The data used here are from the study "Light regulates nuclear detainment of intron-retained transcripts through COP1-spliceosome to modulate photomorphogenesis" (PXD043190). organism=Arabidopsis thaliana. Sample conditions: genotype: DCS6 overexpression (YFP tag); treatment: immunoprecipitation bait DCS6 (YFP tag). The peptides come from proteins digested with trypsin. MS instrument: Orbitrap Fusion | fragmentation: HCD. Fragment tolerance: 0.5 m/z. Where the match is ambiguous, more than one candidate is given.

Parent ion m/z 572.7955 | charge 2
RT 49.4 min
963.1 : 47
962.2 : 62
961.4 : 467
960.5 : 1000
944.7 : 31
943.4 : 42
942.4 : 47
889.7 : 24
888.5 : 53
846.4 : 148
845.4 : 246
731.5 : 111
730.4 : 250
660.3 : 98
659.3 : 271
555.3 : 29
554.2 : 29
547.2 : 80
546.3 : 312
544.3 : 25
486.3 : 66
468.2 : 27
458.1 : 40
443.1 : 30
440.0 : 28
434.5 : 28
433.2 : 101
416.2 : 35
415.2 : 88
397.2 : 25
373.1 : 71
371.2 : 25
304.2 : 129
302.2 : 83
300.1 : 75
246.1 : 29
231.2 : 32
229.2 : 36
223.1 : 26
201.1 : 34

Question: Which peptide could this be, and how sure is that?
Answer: AIDDAILEER [secure, 99%]

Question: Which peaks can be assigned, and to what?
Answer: 960.5: y8+, 961.4: y8+ iso1, 546.3: y4+, 659.3: y5+, 730.4: y6+, 845.4: y7+, 846.4: y7+ iso1, 304.2: y2+, 731.5: y6+ iso1, 433.2: y3+, 660.3: y5+ iso1, 415.2: b4+, 547.2: y4+ iso1, 300.1: b3+, 486.3: b5+, 468.2: b5-H2O+, 397.2: b4-H2O+